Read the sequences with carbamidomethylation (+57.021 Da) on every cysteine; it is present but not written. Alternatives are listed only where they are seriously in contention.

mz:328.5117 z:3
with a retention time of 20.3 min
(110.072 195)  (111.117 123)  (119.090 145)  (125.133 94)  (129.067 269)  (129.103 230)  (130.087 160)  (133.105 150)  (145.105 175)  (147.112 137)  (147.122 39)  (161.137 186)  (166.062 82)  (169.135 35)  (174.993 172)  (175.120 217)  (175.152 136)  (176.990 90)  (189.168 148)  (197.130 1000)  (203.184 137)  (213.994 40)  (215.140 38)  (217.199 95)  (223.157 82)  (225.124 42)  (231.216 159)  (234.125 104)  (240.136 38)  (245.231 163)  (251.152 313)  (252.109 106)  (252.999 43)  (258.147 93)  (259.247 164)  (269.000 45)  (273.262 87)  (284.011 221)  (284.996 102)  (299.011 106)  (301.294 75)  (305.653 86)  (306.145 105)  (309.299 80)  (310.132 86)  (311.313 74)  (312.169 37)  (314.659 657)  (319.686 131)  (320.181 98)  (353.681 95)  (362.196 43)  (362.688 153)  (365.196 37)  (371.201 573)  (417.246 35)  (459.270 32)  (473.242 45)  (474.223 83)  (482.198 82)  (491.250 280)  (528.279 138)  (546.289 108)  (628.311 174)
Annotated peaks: 147.112 -> y1 +K, 491.250 -> y4 +NTE, 628.311 -> y5 +H, 314.659 -> y5++, 371.201 -> y6++ +L, 129.103 -> y1-H2O, 130.087 -> y1-NH3, 258.147 -> y2-H2O, 473.242 -> y4-H2O, 474.223 -> y4-NH3, 305.653 -> y5-H2O++, 306.145 -> y5-NH3++, 362.196 -> y6-H2O++, 362.688 -> y6-NH3++, 225.124 -> b2-H2O, 215.140 -> a2, 365.196 -> int(LHN), 110.072 -> imm(H)
Peptide matches: {"EILHNTEK": "99%"}
Modifications: none
Chemical formula: C42H70N12O15
Mass error: +5.0 ppm
Backbone bonds with an ion: 4 of 7
Taxon: Homo sapiens
Observed mass: 982.513 Da
Order not shown by the fragments: E1-I2, N5-E7

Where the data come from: The origin of the sample is Homo sapiens. The digest was prepared with trypsin. Dissociation method: HCD.